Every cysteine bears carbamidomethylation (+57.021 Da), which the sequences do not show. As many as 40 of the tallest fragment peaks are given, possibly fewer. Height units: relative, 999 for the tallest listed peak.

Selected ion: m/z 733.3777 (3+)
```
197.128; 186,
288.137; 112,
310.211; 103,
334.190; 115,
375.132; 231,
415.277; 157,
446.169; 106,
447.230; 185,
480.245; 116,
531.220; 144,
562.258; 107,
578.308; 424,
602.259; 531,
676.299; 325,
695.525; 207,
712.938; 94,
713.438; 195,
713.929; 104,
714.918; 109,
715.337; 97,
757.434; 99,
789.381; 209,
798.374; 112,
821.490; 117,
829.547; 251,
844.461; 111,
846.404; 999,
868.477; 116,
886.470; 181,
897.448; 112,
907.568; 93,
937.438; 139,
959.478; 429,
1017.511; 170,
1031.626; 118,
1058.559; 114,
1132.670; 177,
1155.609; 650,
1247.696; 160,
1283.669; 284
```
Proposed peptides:
1. [Carbamyl]-IMDQAITVGAPVIGLNDSGGAR (firm)
Mods: carbamylation on the N-terminus
Precursor mass error: -2.2 ppm
Cleavages seen: 13 of 21
Assignments:
```
197.128; 186 = internal-PV,
288.137; 112 = b2,
310.211; 103 = internal-PVI,
334.190; 115 = ?,
375.132; 231 = internal-MDQ,
415.277; 157 = ?,
446.169; 106 = internal-MDQA,
447.230; 185 = y5,
480.245; 116 = y10^2,
531.220; 144 = b4,
562.258; 107 = y6,
578.308; 424 = y12^2,
602.259; 531 = b5,
676.299; 325 = y7,
695.525; 207 = ?,
712.938; 94 = ?,
713.438; 195 = ?,
713.929; 104 = ?,
714.918; 109 = ?,
715.337; 97 = b6,
757.434; 99 = ?,
789.381; 209 = y8,
798.374; 112 = b7-H2O,
821.490; 117 = ?,
829.547; 251 = ?,
844.461; 111 = ?,
846.404; 999 = y9,
868.477; 116 = ?,
886.470; 181 = ?,
897.448; 112 = b8-H2O,
907.568; 93 = ?,
937.438; 139 = ?,
959.478; 429 = y10,
1017.511; 170 = ?,
1031.626; 118 = ?,
1058.559; 114 = y11,
1132.670; 177 = ?,
1155.609; 650 = y12,
1247.696; 160 = ?,
1283.669; 284 = y14
```

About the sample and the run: Taxonomy: Homo sapiens. Sample conditions: strain: BT-474; material: cultured breast cancer cells; extract: full proteome, hydrophilic strong anion exchange fractionation; fraction: 7. Protease: trypsin. Note that fragmentation was by HCD.